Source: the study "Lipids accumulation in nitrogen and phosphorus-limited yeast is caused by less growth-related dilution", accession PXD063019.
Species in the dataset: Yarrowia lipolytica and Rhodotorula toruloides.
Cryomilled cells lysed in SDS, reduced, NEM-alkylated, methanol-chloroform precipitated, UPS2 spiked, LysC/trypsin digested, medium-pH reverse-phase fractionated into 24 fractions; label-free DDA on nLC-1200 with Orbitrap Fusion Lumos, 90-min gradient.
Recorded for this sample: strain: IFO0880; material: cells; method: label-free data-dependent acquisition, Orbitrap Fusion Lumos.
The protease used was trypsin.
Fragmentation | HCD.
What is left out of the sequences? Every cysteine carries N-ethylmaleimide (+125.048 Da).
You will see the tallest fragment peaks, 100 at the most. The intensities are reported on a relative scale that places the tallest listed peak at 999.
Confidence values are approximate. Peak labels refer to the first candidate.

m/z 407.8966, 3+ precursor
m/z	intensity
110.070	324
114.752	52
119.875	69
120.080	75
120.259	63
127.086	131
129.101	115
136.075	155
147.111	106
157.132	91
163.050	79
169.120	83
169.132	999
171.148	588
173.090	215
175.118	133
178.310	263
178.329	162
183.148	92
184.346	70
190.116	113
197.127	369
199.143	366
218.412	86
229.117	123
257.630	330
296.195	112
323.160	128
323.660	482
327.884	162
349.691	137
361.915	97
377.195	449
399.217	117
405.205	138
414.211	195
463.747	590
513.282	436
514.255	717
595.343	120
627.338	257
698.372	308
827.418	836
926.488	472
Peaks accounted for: y1 +R 175.118 | y3 +AM 377.195 | y4 +H 514.255 | y4 2+ 257.630 | y5 +L 627.338 | y6 +A 698.372 | y6 2+ 349.691 | y7 +E 827.418 | y7 2+ 414.211 | y8 +V 926.488 | y8 2+ 463.747 | y9 2+ +V 513.282 | b2 +PV 197.127 | b3 +V 296.195 | b6 +VEA 595.343 | y7-H2O 2+ 405.205 | a2 169.132 | int(VV-CO) 171.148 | int(VV) 199.143 | int(VE) 229.117 | imm. H 110.070
Top candidate: PVVVEALHAMR
Probability correct: 0.99
Other candidates: -
Modifications: none
Formula: C54H92N16O14S
Theoretical neutral mass: 1220.6700 Da
Error: -1.6 ppm
Explained intensity: 73%
Backbone bonds with an ion: 8 of 10
Protein: 3-hydroxyisobutyryl-CoA hydrolase (FGENESH: predicted gene_7.106, A0A0K3CH59)
Protein positions: 53-63
Species: Rhodotorula toruloides
Measured neutral mass: 1220.668 Da
Residues the ladder does not order: P1-V2, A9-M10